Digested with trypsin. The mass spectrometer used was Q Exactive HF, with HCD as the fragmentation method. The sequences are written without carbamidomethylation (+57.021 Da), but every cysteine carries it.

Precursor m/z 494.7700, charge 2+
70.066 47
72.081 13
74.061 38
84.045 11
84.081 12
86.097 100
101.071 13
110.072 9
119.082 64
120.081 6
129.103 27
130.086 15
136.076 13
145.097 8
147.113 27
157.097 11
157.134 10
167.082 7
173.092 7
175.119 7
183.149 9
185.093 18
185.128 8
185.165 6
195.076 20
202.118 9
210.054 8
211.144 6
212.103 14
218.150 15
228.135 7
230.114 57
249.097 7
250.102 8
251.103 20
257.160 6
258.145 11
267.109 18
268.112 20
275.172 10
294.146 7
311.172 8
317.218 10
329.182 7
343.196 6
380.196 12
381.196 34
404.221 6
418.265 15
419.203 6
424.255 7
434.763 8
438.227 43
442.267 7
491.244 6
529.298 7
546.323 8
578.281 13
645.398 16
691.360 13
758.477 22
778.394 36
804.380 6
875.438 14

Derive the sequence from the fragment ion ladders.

The precursor at m/z 494.7700, charge 2+, has a neutral mass of 987.525 Da.

From the C-terminus, the y series, with water plus one proton (19.018) as its origin:
y1 147.113: +128.095 = K
y2 275.172: +128.059 = Q
y3 404.221: +129.049 = E
y4 491.244: +87.023 = S
y5 578.281: +87.037 = S
y6 691.360: +113.079 = L/I
y7 778.394: +87.034 = S
y8 875.438: +97.044 = P
Difference between MH+ and the last y ion: 113.09 = L/I

The matched peptide is IPSLSSEQK, calculated mass 987.524 Da. Note that the steps do not separate L from I.

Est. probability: 0.99
Matched peaks: 147.113 is y1, 275.172 is y2, 404.221 is y3, 491.244 is y4, 578.281 is y5, 691.360 is y6, 778.394 is y7, 875.438 is y8, 438.227 is y8²⁺, 211.144 is b2, 129.103 is y1-H2O, 130.086 is y1-NH3, 257.160 is y2-H2O, 258.145 is y2-NH3, 183.149 is a2, 70.066 is P immonium, 84.045 is E-H2O immonium, 84.081 is K-NH3 immonium, 86.097 is L/I immonium, 101.071 is Q immonium
Likely interfering peptide: TQLVQTVAK [z=2] - 218.150 is y2, 230.114 is b2, 317.218 is y3, 343.196 is b3, 418.265 is y4, 442.267 is b4, 546.323 is y5, 758.477 is y7